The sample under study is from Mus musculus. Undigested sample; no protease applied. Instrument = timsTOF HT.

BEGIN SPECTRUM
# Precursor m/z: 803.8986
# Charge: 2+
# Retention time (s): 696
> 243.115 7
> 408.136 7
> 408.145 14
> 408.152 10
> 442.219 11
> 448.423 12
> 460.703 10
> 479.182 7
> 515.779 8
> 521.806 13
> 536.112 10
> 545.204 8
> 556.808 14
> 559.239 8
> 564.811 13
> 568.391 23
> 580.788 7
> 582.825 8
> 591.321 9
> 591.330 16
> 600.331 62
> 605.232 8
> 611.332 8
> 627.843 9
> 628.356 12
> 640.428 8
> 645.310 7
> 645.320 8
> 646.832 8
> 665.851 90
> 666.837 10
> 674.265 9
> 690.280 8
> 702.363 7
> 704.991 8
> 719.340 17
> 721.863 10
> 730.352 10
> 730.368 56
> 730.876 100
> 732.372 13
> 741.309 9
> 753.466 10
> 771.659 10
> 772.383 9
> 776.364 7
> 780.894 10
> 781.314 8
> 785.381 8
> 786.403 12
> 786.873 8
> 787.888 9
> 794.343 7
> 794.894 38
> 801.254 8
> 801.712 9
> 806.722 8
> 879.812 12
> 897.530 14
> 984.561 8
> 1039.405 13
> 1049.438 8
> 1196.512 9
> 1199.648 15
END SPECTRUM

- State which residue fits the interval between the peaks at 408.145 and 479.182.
  The step is 71.037; alanine (A) has residue mass 71.037 and matches it.

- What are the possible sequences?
  GIKIRAGGSGSGSAMEE
Certainty: confident

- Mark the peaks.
  m/z 408.145: y3
m/z 479.182: y4
m/z 564.811: b13^2+
m/z 568.391: b5
m/z 591.321: b14-H2O^2+
m/z 600.331: b14^2+
m/z 665.851: b15^2+
m/z 721.863: b16-NH3^2+
m/z 730.368: b16^2+
m/z 794.894: prec-H2O^2+
m/z 897.530: b10
m/z 984.561: b11
m/z 1039.405: y12
m/z 1199.648: b14